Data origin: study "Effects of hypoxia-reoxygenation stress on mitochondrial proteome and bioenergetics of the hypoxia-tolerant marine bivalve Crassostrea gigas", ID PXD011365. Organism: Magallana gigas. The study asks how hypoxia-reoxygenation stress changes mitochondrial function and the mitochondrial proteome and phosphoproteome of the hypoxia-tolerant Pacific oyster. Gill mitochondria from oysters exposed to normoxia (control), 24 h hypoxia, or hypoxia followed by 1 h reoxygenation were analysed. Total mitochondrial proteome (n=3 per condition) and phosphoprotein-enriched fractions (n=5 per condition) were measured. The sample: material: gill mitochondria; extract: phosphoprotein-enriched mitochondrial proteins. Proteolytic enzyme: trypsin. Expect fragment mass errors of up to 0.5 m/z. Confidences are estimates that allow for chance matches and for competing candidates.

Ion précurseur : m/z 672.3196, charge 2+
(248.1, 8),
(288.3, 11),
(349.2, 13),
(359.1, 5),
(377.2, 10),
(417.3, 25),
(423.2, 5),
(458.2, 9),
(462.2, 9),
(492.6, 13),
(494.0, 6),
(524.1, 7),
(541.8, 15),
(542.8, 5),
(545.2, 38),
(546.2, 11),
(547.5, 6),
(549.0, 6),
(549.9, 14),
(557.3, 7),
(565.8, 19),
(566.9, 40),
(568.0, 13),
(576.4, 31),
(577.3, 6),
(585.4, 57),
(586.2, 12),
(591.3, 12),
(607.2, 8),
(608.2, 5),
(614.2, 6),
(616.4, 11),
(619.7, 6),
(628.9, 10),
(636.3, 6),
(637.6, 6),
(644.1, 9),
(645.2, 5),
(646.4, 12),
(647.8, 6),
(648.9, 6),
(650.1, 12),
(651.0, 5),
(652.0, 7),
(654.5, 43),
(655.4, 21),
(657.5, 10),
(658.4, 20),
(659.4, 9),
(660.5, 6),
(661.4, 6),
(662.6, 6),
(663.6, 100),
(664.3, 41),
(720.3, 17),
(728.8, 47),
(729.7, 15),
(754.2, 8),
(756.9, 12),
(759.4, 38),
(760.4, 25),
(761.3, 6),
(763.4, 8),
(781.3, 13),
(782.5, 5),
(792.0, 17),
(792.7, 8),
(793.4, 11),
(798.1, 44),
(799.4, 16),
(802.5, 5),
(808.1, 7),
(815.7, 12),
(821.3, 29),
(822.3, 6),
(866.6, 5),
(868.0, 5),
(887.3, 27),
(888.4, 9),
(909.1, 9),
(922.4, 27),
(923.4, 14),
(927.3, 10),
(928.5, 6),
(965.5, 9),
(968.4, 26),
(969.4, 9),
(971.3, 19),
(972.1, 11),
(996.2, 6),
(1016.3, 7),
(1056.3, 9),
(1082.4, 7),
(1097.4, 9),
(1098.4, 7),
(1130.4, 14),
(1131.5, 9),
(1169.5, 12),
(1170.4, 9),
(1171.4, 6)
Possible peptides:
  SSSC[+57.0215]YTLQELR (0.99)
Modifications: carbamidomethylation on C4 | Molecular formula: C55H90N16O21S | Theoretical neutral mass: 1342.6187 Da | Intensity explained: 33% | Backbone bonds with an ion: 9 of 10 | Precursor neutral mass: 1342.625 Da | Order not shown by the fragments: L10-R11
Peak identities: 288.3 is y(2), 417.3 is y(3), 545.2 is y(4), 658.4 is y(5), 759.4 is y(6), 922.4 is y(7), 541.8 is y(8) 2+, 585.4 is y(9) 2+, 628.9 is y(10) 2+, 799.4 is b(7), 927.3 is b(8), 1056.3 is b(9), 576.4 is y(9)-H2O 2+, 781.3 is b(7)-H2O, 1169.5 is b(10) or y(9), 663.6 is parent-H2O 2+, 546.2 is y(4) M+1, 659.4 is y(5) M+1, 782.5 is b(7)-H2O M+1, 923.4 is y(7) M+1, 928.5 is b(8) M+1